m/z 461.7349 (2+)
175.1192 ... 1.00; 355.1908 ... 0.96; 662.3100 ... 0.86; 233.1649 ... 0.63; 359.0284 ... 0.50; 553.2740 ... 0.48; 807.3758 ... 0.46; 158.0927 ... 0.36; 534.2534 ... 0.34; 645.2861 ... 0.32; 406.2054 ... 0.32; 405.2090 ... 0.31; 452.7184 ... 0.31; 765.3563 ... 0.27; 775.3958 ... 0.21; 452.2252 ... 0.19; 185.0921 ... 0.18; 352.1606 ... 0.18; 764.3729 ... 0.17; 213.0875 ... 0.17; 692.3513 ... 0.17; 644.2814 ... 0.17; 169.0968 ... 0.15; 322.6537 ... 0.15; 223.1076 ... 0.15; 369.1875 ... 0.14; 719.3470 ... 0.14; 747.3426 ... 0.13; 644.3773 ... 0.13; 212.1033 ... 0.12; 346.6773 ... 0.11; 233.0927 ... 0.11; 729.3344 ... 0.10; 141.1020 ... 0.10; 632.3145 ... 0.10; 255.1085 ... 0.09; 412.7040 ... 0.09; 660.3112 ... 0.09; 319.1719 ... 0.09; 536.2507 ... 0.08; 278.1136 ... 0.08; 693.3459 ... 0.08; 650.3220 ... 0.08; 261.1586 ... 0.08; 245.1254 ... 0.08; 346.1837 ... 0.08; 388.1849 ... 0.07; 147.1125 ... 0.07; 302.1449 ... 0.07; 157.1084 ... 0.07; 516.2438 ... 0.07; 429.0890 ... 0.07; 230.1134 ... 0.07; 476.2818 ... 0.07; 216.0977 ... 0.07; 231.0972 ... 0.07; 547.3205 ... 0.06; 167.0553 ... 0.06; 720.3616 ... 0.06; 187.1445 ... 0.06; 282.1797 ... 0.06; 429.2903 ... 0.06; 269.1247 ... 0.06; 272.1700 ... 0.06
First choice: FLQETER
Assignment confidence: 98%
Also possible: none found
Mass error: -0.4 ppm
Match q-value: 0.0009
Neutral mass: 921.455 Da
Peaks accounted for: 157.1084 -> y1-H2O | 158.0927 -> y1-NH3 | 175.1192 -> y1 | 233.1649 -> a2 | 261.1586 -> b2 | 322.6537 -> y5-H2O^2+ | 388.1849 -> y3-NH3 | 405.2090 -> y3 | 516.2438 -> y4-H2O | 534.2534 -> y4 | 645.2861 -> y5-NH3 | 662.3100 -> y5 | 775.3958 -> y6

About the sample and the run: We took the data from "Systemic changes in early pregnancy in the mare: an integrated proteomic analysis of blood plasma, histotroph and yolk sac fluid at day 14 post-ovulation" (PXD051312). The sample under study is from Equus caballus. The sample was digested using trypsin. These are HCD spectra.